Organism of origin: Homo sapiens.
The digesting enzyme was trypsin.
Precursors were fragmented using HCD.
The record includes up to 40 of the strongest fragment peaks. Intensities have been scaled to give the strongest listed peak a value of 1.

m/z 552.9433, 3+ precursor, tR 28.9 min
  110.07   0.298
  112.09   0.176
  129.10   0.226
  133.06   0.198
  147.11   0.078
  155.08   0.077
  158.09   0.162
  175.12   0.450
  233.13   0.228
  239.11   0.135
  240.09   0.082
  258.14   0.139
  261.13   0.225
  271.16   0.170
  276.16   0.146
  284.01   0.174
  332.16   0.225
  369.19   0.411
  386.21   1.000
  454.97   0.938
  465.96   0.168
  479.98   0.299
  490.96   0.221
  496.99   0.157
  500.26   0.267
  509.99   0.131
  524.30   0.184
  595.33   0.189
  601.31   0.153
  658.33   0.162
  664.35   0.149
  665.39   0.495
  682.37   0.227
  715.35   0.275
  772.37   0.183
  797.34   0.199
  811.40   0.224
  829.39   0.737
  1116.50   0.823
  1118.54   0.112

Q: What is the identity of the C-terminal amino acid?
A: Arginine, symbol R.

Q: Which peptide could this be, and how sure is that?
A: RRLDASEGGGGTNPGGR
Confidence in the match: near certain
Alternative assignments: none found

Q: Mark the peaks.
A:
386.21 y4
1116.50 y13
829.39 y10
175.12 y1
369.19 y4-NH3
715.35 y8
500.26 y5
682.37 b6-NH3
811.40 b7-NH3
595.33 b5-NH3
524.30 b4-NH3
772.37 y9
112.09 R-NH3 immonium
271.16 b4^2+
658.33 y7
158.09 y1-NH3
601.31 y6
155.08 int. PG

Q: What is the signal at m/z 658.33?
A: m/z 658.33 is identified as y7, representing the last 7 residues (GTNPGGR), charge 1+.

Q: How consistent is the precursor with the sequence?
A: Calc. m/z 552.9435, error -0.4 ppm.